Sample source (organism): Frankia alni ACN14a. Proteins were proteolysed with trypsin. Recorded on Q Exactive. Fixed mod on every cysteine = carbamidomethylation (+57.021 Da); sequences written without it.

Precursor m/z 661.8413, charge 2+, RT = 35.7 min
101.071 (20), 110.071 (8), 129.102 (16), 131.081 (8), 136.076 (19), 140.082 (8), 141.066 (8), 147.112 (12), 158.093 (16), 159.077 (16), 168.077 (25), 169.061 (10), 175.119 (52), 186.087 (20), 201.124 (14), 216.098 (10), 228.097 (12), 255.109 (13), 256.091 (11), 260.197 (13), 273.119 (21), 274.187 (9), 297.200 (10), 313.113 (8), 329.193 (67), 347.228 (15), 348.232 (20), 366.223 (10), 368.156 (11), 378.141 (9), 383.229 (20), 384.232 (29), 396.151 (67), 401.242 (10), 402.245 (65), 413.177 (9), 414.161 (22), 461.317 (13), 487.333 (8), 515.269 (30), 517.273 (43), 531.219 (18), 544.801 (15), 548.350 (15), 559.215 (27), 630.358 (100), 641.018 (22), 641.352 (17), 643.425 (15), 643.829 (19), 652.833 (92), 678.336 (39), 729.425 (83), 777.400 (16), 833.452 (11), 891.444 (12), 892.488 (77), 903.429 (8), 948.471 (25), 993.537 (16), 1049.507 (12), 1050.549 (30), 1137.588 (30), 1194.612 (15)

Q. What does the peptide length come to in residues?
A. Number of residues: 12.

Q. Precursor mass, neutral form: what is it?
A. 1321.668 Da, i.e. (m/z − 1.00728) × 2.

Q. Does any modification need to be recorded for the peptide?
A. No.

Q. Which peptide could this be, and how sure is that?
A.
#1 QGSGTYVLDQVR, very high

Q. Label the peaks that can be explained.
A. y1 +R at 175.119; y2 +V at 274.187; y3 +Q at 402.245; y4 +D at 517.273; y5 +L at 630.358; y6 +V at 729.425; y7 +Y at 892.488; y8 +T at 993.537; y9 +G at 1050.549; y10 +S at 1137.588; y11 +G at 1194.612; b2 +QG at 186.087; b3 +S at 273.119; y3-H2O at 384.232; b2-H2O at 168.077; b2-NH3 at 169.061; b3-H2O at 255.109; b3-NH3 at 256.091; b4-NH3 at 313.113; b5-H2O at 413.177; b5-NH3 at 414.161; b9-H2O at 903.429; a1 at 101.071; a2 at 158.093; parent-H2O^2 at 652.833; int. GT-CO at 131.081; int. GT-H2O at 141.066; int. GT at 159.077; imm. Y at 136.076

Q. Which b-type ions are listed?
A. b2 and b3.

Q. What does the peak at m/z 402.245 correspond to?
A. That peak, m/z 402.245, is y3: the last 3 residues (QVR), charge 1+.

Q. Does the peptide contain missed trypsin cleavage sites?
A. There are none.

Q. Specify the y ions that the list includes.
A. y1, y2, y3, y4, y5, y6, y7, y8, y9, y10 and y11.